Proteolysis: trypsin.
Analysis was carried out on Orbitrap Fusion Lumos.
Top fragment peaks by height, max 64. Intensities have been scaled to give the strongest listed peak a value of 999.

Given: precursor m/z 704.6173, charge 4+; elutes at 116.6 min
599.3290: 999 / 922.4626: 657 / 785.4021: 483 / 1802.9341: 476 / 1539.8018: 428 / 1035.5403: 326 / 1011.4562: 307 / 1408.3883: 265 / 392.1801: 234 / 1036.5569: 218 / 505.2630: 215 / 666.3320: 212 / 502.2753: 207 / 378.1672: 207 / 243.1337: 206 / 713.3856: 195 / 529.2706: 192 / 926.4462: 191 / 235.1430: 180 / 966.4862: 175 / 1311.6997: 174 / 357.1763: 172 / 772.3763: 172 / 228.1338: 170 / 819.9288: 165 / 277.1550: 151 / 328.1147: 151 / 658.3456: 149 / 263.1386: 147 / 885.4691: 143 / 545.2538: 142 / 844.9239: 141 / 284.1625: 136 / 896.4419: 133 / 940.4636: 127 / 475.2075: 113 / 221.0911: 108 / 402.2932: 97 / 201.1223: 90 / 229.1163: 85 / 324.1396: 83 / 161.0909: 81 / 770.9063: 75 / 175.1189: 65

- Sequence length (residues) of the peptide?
  23 residues.

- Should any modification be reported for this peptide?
  No reportable modification.

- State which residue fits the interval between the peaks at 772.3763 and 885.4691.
  The separation is 113.0928, consistent with leucine or isoleucine (L/I) at residue mass 113.0841.

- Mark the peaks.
  502.28 is y4, 599.33 is y5, 785.40 is y6, 922.46 is y7, 1035.54 is y8, 1311.70 is y10, 1539.80 is y12, 819.93 is y13^2, 545.25 is b5, 658.35 is b6, 772.38 is b7, 885.47 is b8, 277.16 is y2-NH3, 243.13 is y4-NH3^2, 284.16 is b3-H2O, 161.09 is a2, 201.12 is int(SL), 228.13 is int(NL), 229.12 is int(DL), 235.14 is int(YV-CO), 263.14 is int(YV), 357.18 is int(LEN), 392.18 is int(EYV), 505.26 is int(LEYV)

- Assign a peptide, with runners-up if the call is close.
  TSLENLNLEYVDLYLIHWPHAFK 99%